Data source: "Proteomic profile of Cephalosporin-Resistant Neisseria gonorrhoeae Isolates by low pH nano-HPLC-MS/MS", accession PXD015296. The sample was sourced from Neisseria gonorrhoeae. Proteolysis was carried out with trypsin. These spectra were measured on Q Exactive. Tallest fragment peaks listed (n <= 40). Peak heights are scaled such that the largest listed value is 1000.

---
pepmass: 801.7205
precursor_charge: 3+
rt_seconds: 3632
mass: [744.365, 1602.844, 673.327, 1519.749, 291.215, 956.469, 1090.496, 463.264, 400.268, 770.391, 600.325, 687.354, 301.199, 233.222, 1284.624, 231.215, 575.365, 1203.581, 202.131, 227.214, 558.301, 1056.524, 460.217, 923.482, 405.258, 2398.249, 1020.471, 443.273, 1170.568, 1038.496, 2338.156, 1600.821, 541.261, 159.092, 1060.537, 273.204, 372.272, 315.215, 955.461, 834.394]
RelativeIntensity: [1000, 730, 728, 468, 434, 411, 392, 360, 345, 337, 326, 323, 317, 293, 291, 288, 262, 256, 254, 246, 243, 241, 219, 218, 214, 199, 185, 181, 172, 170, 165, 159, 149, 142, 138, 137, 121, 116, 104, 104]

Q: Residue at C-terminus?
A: It is lysine (K).

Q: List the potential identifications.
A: (+144.10)-GIQDDAPNTLDVWM(+15.99)SHGDK(+144.10)
Assignment confidence: 99%

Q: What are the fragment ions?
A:
- immonium W, 159.092
- b1+, 202.131
- y1-H2O+, 273.204
- y1+, 291.215
- b2+, 315.215
- b3+, 443.273
- y3+, 463.264
- PNTLD internal, 541.261
- b4+, 558.301
- y4+, 600.325
- b5+, 673.327
- y5+, 687.354
- b6+, 744.365
- y6-CH4SO+, 770.391
- y6+, 834.394
- b8+, 955.461
- y7-CH4SO+, 956.469
- y7+, 1020.471
- b9-H2O+, 1038.496
- y9-CH4SO+, 1170.568
- b11+, 1284.624

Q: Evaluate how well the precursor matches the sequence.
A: With a calculated m/z of 801.7211, the error comes to -0.8 ppm.